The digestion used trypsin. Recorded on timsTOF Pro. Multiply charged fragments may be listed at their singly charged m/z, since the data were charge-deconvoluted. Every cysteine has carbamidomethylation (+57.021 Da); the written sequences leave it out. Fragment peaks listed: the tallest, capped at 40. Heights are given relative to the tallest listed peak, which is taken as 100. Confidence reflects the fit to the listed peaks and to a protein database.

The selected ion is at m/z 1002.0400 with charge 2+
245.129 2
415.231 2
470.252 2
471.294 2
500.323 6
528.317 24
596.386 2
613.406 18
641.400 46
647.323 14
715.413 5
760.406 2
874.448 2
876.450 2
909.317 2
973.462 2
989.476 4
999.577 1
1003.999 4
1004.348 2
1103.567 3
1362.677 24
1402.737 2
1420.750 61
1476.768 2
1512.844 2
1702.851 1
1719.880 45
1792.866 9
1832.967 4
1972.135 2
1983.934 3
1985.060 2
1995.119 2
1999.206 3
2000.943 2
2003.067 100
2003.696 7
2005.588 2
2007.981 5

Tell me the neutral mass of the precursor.
Take the m/z, subtract 1.00728, multiply what remains by 2, and you get 2002.065 Da.

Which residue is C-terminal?
Arginine, symbol R.

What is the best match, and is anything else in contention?
* IGLPFIPYLDNLPNFNR (0.99)

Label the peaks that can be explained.
415.231 (internal GLPF), 471.294 (internal LPFI), 500.323 (a5), 528.317 (b5), 613.406 (a6), 641.400 (b6), 647.323 (y5), 760.406 (y6), 874.448 (y7), 989.476 (y8), 1362.677 (y11), 1702.851 (y14-NH3), 1719.880 (y14), 1832.967 (y15), 2003.067 (prec)

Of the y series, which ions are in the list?
y5, y6, y7, y8, y11, y14 and y15.

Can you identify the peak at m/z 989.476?
The ion y8 accounts for m/z 989.476: the last 8 residues (DNLPNFNR), charge 1+.